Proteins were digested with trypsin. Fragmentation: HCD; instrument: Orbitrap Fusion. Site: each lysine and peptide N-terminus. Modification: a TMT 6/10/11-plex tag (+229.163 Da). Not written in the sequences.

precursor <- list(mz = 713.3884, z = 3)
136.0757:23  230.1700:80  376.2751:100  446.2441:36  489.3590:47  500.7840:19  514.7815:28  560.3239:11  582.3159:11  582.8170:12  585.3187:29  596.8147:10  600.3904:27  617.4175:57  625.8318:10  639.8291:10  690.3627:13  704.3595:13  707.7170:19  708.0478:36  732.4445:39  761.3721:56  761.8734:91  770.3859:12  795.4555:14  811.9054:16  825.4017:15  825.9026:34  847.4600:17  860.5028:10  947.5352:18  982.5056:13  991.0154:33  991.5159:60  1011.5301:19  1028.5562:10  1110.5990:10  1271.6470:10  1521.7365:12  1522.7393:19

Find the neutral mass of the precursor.
2137.143 Da. Working: subtract the proton mass 1.00728 from the m/z, then multiply by 3.

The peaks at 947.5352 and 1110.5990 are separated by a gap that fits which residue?
The two peaks differ by 163.0638; this matches tyrosine (Y), residue mass 163.0633.

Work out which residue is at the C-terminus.
Lysine, K.

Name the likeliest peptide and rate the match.
TDRPLSEYSQDQIK (prob. 99%)

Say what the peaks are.
136.08: Y immonium
230.17: tag ion
376.28: y1
446.24: b2
489.36: y2
514.78: b7++
585.32: b3-NH3
600.39: y3-NH3
617.42: y3
639.83: b9++
707.72: precursor-NH3+++
708.05: precursor-NH3+++ isotope
732.44: y4
761.37: b11++
761.87: b11++ isotope
795.46: b5-NH3
825.40: b12++
860.50: y5
947.54: y6
1011.53: b7-NH3
1028.56: b7
1110.60: y7
1521.74: b11
1522.74: b11 isotope

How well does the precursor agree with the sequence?
The calculated m/z equals 713.3880; accordingly, the error equals +0.6 ppm.